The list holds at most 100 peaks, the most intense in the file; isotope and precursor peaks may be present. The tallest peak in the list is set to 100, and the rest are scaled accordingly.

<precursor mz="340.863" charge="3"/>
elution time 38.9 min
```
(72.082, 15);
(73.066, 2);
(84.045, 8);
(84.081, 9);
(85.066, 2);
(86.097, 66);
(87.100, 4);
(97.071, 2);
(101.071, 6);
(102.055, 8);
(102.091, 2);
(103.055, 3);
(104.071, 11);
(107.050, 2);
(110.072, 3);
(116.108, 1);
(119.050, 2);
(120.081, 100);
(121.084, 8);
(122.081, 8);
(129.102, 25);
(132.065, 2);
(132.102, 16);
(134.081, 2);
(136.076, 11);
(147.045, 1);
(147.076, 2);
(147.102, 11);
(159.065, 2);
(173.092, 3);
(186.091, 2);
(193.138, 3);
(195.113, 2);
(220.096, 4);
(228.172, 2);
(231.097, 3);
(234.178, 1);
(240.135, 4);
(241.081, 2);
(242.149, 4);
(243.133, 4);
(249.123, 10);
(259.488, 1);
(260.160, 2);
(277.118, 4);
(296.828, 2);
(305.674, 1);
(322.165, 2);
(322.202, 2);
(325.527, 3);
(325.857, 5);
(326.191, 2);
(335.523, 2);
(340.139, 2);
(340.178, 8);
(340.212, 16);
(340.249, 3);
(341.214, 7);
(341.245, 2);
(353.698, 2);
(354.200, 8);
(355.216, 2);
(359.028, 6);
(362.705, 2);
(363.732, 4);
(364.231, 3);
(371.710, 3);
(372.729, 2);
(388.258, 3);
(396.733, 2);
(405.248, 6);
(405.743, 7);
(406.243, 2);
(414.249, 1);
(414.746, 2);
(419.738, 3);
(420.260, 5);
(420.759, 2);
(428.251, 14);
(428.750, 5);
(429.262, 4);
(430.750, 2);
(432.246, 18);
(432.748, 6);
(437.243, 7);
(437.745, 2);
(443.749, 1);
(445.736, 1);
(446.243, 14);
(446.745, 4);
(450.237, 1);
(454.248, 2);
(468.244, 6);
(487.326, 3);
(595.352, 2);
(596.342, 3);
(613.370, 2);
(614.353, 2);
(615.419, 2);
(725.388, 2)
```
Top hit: FEEKVKQL, probability 99%
Formula: C47H77N11O14 | Calculated mass: 1019.5651 Da | Share of listed intensity explained: 50% | Bond coverage: 6 of 7 | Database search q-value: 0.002 | Protein match: Ubiquitin-associated protein 2-like (UBAP2L, Q14157) | Organism: Homo sapiens | Measured neutral mass: 1019.567 Da | Stretches of unproven order: F1-E2
Interpreted peaks:
72.082,imm V
84.045,imm E-H2O
84.081,imm K-NH3
86.097,imm L/I
87.100,imm L/I+i
101.071,imm Q
102.055,imm E
120.081,imm F
121.084,imm F+i
132.102,y(1)
228.172,internal KV
242.149,y(2)-H2O
243.133,y(2)-NH3
249.123,a(2)
260.160,y(2)
277.118,b(2)
363.732,y(6)-H2O²⁺
364.231,y(6)-H2O²⁺+i
372.729,y(6)²⁺
388.258,y(3)
428.251,y(7)-H2O²⁺
428.750,y(7)-H2O²⁺+i
487.326,y(4)
615.419,y(5)

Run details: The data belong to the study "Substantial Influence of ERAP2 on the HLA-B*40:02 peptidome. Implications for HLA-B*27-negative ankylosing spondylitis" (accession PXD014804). Derived from Homo sapiens. Sample details: strain: HMy2.C1R transfected with HLA-B*40:02; material: B lymphoblastoid cells; extract: HLA class I-bound peptides (W6/32 immunoaffinity, acid elution). Undigested sample; no protease applied. Fragmentation: HCD; instrument: Q Exactive.